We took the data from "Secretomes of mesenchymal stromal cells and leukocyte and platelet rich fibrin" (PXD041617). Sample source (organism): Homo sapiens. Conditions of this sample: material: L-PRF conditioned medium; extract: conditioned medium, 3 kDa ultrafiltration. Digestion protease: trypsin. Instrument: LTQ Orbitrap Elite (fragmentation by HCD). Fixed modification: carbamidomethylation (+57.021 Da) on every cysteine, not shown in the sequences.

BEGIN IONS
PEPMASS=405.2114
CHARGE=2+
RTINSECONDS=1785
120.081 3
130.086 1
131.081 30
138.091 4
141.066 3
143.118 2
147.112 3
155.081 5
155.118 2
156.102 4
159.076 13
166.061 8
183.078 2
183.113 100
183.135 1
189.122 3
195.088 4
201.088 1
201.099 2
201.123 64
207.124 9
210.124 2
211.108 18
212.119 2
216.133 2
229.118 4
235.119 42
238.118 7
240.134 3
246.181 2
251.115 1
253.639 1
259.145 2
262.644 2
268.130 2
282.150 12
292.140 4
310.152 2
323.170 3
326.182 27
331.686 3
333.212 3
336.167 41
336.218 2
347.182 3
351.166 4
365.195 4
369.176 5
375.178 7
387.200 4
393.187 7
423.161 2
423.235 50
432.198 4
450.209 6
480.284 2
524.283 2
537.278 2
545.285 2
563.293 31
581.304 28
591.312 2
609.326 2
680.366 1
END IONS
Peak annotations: 189.122 (y2 +GI) | 326.182 (y3 +H) | 423.235 (y4 +P) | 212.119 (y4++) | 524.283 (y5 +T) | 262.644 (y5++) | 581.304 (y6 +G) | 680.366 (y7 +V) | 229.118 (b2 +EV) | 253.639 (y5-H2O++) | 563.293 (y6-H2O) | 282.150 (y6-H2O++) | 331.686 (y7-H2O++) | 211.108 (b2-H2O) | 268.130 (b3-H2O) | 369.176 (b4-H2O) | 201.123 (a2) | 131.081 (int(GT-CO)) | 141.066 (int(GT-H2O)) | 159.076 (int(GT)) | 195.088 (int(HG)) | 207.124 (int(PH-CO)) | 235.119 (int(PH)) | 292.140 (int(PHG)) | 336.167 (int(TPH)) | 393.187 (int(GTPH))
Peptide: EVGTPHGI (99%)
Mods: none; Molecular formula: C35H56N10O12; Calculated monoisotopic mass: 808.4079 Da; Mass error: +0.4 ppm; Intensity explained: 66%; From protein: Hemopexin (HPX, P02790); Residues: 348-355; Organism: Homo sapiens; Neutral mass: 808.408 Da; Cleavage: one end was not made by the enzyme